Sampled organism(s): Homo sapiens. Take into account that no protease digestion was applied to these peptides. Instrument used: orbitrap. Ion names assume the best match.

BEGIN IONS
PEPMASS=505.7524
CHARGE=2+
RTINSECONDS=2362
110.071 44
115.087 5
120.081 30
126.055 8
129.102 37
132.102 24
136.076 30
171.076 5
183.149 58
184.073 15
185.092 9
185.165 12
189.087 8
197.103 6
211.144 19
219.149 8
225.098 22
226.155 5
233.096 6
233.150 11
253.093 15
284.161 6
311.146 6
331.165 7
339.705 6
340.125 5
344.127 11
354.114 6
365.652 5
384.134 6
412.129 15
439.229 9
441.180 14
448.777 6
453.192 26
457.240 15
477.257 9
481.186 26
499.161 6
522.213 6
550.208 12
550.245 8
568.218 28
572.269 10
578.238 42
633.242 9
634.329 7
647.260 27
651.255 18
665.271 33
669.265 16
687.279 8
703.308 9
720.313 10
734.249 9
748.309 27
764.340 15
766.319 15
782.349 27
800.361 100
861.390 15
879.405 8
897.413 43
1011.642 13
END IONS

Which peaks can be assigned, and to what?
{"Imm-H": 110.071, "y1+": 132.102, "a2+": 183.149, "b2+": 211.144, "y2+": 233.150, "internal-DHS": 340.125, "internal-PMD": 344.127, "internal-MDH": 384.134, "y4-H2O+": 439.229, "internal-PPMD": 441.180, "y4+": 457.240, "internal-PMDH": 481.186, "internal-PMDHS": 568.218, "y5+": 572.269, "internal-PPMDH": 578.238, "internal-PPMDHS": 665.271, "internal-PMDHST": 669.265, "y6+": 703.308, "y7-H2O+": 782.349, "y7+": 800.361, "b8-H2O+": 861.390, "b8+": 879.405, "y8+": 897.413}

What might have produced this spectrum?
LPPMDHSTI
Conf.: 99%
Lower-ranked matches: none found